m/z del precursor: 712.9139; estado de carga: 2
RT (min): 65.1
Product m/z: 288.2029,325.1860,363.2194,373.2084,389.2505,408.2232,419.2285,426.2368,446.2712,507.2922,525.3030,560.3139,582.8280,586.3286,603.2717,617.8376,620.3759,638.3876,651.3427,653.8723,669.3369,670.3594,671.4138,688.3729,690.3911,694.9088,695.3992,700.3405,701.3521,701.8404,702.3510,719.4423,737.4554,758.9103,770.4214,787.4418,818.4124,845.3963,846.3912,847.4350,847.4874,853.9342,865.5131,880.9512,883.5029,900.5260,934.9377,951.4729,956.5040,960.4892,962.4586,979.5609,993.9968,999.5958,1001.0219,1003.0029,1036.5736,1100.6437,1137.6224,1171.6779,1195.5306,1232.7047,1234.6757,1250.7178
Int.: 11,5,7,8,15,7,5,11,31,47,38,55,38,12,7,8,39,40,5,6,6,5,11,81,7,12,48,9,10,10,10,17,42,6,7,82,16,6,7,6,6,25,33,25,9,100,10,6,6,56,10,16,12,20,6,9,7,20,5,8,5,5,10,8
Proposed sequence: GPVATVLVQNGTLR
Conf.: 99%
Other candidates: none found
Calculated mass: 1423.8147 Da | Precursor mass error: -1.0 ppm | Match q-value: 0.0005 | Observed mass: 1423.813 Da
Annotated peaks:
* 288.2029 = y2
* 325.1860 = b4
* 389.2505 = y3
* 408.2232 = b5-H2O
* 426.2368 = b5
* 446.2712 = y4
* 507.2922 = b6-H2O
* 525.3030 = b6
* 560.3139 = y5
* 620.3759 = b7-H2O
* 638.3876 = b7
* 670.3594 = y6-H2O
* 688.3729 = y6
* 719.4423 = b8-H2O
* 737.4554 = b8
* 770.4214 = y7-NH3
* 787.4418 = y7
* 865.5131 = b9
* 883.5029 = y8-NH3
* 900.5260 = y8
* 979.5609 = b10
* 999.5958 = y9
* 1036.5736 = b11
* 1100.6437 = y10
* 1137.6224 = b12
* 1171.6779 = y11
* 1232.7047 = b13-H2O
* 1250.7178 = b13

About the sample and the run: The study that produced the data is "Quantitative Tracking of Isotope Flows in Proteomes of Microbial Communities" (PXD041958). The protease used was trypsin. Note that the data were acquired on LTQ Orbitrap Velos with CID fragmentation.